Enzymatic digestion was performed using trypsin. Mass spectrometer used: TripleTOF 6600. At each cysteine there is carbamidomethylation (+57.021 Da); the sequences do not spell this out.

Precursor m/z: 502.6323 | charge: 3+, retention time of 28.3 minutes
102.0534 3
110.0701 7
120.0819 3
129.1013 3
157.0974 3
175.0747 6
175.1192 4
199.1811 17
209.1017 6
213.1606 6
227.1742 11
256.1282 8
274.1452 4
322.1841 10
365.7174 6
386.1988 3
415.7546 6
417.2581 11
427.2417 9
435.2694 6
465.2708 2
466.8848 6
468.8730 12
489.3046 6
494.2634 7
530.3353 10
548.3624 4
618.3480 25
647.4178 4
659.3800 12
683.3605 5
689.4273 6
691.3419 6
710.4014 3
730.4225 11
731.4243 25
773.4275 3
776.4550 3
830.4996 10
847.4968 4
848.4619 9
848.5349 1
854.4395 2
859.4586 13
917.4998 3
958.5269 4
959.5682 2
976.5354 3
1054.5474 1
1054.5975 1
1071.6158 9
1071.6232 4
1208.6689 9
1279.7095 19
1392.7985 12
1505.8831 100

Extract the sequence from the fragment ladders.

The precursor at m/z 502.6323 with charge 3+ has a neutral mass of 1504.875 Da.

y ladder from the C-terminus, baseline water + proton = 19.018:
y1 175.1192: +156.1014 = R
y3 417.2581: +242.1389 = a gap that may be E + L/I, or K + N (this step gives no order)
y4 530.3353: +113.0772 = L/I
y5 659.3800: +129.0447 = E
y6 730.4225: +71.0425 = A
y7 859.4586: +129.0361 = E
y8 958.5269: +99.0683 = V
y9 1071.6158: +113.0889 = L/I
y10 1208.6689: +137.0531 = H
y11 1279.7095: +71.0406 = A
y12 1392.7985: +113.0890 = L/I
Delta mass, final y ion to intact peptide (MH+): 113.08 = L/I

The b series is read from the N-terminus and starts from a proton (1.007):
b2 227.1742: +226.1669 = a mass that would fit L/I + L/I
b4 435.2694: +208.0952 = a gap that may be A + H (this step gives no order)
b5 548.3624: +113.0930 = L/I
b6 647.4178: +99.0554 = V
b7 776.4550: +129.0372 = E
b8 847.4968: +71.0418 = A
b9 976.5354: +129.0386 = E

Together the steps give LLAHLVEAEL<gap 242.1389>R, with each open stretch written as its mass. I and L are not distinguished.

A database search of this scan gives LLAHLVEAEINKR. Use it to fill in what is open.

242.1389: NK, 242.138 by calculation
Total: 1504.873 Da calculated, 1504.875 Da from the precursor.

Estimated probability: 0.99
Ions assigned: 102.05 = Imm-E, 110.07 = Imm-H, 175.12 = y1+, 199.18 = a2+, 227.17 = b2+, 322.18 = LAH internal, 365.72 = y6++, 417.26 = y3+, 427.24 = y11+++, 435.27 = b4+, 530.34 = y4+, 548.36 = b5+, 647.42 = b6+, 659.38 = y5+, 730.42 = y6+, 776.46 = b7+, 847.50 = b8+, 859.46 = y7+, 958.53 = y8+, 976.54 = b9+, 1054.60 = y9-NH3+, 1071.62 = y9+, 1071.62 = b10-H2O+, 1208.67 = y10+, 1279.71 = y11+, 1392.80 = y12+